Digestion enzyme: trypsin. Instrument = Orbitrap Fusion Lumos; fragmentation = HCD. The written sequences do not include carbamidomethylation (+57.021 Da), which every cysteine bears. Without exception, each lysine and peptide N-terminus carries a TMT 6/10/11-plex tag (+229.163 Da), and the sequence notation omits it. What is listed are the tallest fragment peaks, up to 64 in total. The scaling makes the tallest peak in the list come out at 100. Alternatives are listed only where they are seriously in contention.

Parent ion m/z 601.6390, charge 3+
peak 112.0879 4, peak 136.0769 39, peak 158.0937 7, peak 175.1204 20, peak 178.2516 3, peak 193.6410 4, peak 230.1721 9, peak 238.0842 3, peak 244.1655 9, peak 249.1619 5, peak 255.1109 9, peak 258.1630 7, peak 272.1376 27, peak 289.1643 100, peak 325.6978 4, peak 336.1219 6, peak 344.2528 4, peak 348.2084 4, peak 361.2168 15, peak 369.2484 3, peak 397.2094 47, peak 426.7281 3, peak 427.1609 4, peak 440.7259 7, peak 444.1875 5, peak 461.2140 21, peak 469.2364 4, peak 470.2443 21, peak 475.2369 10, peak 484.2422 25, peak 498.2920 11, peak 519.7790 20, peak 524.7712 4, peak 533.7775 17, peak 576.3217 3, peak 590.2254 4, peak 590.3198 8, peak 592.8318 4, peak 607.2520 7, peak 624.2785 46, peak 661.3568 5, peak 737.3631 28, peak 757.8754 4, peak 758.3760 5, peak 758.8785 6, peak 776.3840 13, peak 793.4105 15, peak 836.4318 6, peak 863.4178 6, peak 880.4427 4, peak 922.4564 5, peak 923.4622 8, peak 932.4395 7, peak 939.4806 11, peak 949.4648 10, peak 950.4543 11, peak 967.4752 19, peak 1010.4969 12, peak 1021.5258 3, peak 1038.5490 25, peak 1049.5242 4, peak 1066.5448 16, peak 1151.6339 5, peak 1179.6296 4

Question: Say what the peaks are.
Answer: 112.0879 = imm R-NH3 | 136.0769 = imm Y | 158.0937 = y1-NH3 | 175.1204 = y1 | 193.6410 = b1^2 | 230.1721 = whole tag | 258.1630 = b2^2 | 272.1376 = y2-NH3 | 289.1643 = y2 | 336.1219 = int YGD | 397.2094 = b4^2 | 440.7259 = b5^2 | 444.1875 = y4-NH3 | 461.2140 = y4 | 475.2369 = b6-H2O^2 | 484.2422 = b6^2 | 498.2920 = b2-NH3 | 524.7712 = b7-H2O^2 | 533.7775 = b7^2 | 590.3198 = b8^2 | 607.2520 = y5-NH3 | 624.2785 = y5 | 661.3568 = b3-NH3 | 737.3631 = y6 | 757.8754 = b11^2 | 758.3760 = b11^2 13C | 758.8785 = b11^2 13C2 | 776.3840 = b4-NH3 | 793.4105 = b4 | 836.4318 = y7 | 863.4178 = b5-NH3 | 880.4427 = b5 | 923.4622 = y8 | 939.4806 = a6 | 949.4648 = b6-H2O | 950.4543 = b6-NH3 | 967.4752 = b6 | 1010.4969 = y9 | 1038.5490 = a7 | 1049.5242 = b7-NH3 | 1066.5448 = b7 | 1151.6339 = a8 | 1179.6296 = b8

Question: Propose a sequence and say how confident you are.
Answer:
1) REYDSSVIYGDNR | 99%

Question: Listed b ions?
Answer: b1, b2, b4, b5, b6, b7, b8 and b11.

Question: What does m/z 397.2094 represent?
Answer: Identity of m/z 397.2094: b4^2 - the first 4 residues (REYD), charge 2+.

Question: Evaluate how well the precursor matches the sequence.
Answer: Theory gives m/z 601.6339; the error is then +8.5 ppm.

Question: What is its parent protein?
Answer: NAD-dependent epimerase/dehydratase (Dhaf_4463, B8FVR4), residues 261 to 273.